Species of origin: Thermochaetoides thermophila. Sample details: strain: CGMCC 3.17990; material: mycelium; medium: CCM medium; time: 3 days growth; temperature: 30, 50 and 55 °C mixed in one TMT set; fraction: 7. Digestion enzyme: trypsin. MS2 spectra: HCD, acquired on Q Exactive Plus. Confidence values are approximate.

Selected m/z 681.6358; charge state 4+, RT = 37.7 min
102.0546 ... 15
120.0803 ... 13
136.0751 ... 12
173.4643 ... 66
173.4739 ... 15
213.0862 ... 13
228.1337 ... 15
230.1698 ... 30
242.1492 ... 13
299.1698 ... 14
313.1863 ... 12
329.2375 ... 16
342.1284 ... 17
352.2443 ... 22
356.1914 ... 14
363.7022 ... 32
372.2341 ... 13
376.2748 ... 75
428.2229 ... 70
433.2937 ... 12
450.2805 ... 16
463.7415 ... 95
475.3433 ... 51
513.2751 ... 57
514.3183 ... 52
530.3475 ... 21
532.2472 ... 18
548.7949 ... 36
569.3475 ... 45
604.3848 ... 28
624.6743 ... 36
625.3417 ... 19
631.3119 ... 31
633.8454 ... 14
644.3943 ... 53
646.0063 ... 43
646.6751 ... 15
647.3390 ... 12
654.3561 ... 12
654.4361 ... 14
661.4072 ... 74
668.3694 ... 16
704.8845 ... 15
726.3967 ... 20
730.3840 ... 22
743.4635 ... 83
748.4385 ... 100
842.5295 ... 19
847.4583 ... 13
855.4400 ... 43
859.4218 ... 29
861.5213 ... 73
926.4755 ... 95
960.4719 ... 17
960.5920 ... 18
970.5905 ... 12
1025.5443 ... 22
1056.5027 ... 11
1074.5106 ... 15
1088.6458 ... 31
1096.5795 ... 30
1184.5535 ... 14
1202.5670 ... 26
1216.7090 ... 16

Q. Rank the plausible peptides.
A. {"(tmt)-AVNPDEAVAIGAAVQGAVLSGEVK(tmt)": 0.98}

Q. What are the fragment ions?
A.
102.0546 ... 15 imm E
120.0803 ... 13 none
136.0751 ... 12 none
173.4643 ... 66 none
173.4739 ... 15 none
213.0862 ... 13 none
228.1337 ... 15 int. GAV
230.1698 ... 30 tag ion
242.1492 ... 13 int. AVA
299.1698 ... 14 int. AVQ
313.1863 ... 12 int. AIGA
329.2375 ... 16 none
342.1284 ... 17 int. PDE
352.2443 ... 22 none
356.1914 ... 14 int. AVQG
363.7022 ... 32 none
372.2341 ... 13 none
376.2748 ... 75 y1
428.2229 ... 70 none
433.2937 ... 12 none
450.2805 ... 16 none
463.7415 ... 95 none
475.3433 ... 51 y2
513.2751 ... 57 none
514.3183 ... 52 b3
530.3475 ... 21 none
532.2472 ... 18 none
548.7949 ... 36 none
569.3475 ... 45 none
604.3848 ... 28 y3
624.6743 ... 36 none
625.3417 ... 19 none
631.3119 ... 31 none
633.8454 ... 14 none
644.3943 ... 53 none
646.0063 ... 43 none
646.6751 ... 15 none
647.3390 ... 12 none
654.3561 ... 12 none
654.4361 ... 14 none
661.4072 ... 74 y4
668.3694 ... 16 none
704.8845 ... 15 none
726.3967 ... 20 b5
730.3840 ... 22 none
743.4635 ... 83 none
748.4385 ... 100 y5
842.5295 ... 19 none
847.4583 ... 13 none
855.4400 ... 43 b6
859.4218 ... 29 none
861.5213 ... 73 y6
926.4755 ... 95 b7
960.4719 ... 17 none
960.5920 ... 18 y7
970.5905 ... 12 none
1025.5443 ... 22 b8
1056.5027 ... 11 none
1074.5106 ... 15 none
1088.6458 ... 31 y9
1096.5795 ... 30 b9
1184.5535 ... 14 none
1202.5670 ... 26 none
1216.7090 ... 16 y10

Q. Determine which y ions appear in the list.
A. y1, y2, y3, y4, y5, y6, y7, y9 and y10.

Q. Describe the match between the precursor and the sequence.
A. Calculated m/z 681.6390 implies an error of -4.8 ppm.

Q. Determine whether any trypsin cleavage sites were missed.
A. Missed cleavages: none.

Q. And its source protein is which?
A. Iron-sulfur cluster biogenesis chaperone, mitochondrial (CTHT_0033740, G0S5V3, Chaetomium thermophilum), residues 398 to 421.